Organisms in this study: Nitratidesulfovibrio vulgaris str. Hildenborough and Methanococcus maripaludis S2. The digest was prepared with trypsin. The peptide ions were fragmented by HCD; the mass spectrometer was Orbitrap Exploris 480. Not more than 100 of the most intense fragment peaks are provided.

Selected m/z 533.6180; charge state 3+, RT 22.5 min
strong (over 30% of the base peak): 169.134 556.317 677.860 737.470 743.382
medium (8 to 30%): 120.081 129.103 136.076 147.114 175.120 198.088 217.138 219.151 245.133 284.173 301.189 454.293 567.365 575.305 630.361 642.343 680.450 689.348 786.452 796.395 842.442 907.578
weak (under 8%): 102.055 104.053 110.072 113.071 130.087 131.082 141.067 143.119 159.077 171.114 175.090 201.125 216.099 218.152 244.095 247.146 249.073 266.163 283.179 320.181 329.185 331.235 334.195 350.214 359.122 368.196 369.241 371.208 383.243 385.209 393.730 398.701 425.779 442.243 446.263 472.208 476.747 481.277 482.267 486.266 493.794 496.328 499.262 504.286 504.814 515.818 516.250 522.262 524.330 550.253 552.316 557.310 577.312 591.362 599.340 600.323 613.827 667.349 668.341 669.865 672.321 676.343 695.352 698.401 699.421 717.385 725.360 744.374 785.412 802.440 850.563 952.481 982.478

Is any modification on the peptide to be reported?
Negative.

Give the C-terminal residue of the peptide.
Arginine (R)

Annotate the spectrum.
175.120 y(1) +R
630.361 y(6)
842.442 y(8) +PD
556.317 y(10)++ +LR
613.827 y(11)++ +D
642.343 y(12)++ +G
677.860 y(13)++ +A
743.382 y(14)++ +M
245.133 b(2) +LM
217.138 a(2)
244.095 int(AGD)
385.209 int(GEVV)
442.243 int(GDLR)
102.055 Imm-E
104.053 Imm-M

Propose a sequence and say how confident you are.
LMAGDLRPDAGEVVR
Reliability: 98%
Other contenders: none
Probable second peptide in the scan: FVKEYELNEDLAK (3+), giving y(1) 147.114, y(2) 218.152, b(2) 247.146, y(3) 331.235, y(4) 446.263, b(4) 504.286, y(5) 575.305, b(5) 667.349, y(6) 689.348, b(6) 796.395, y(7) 802.440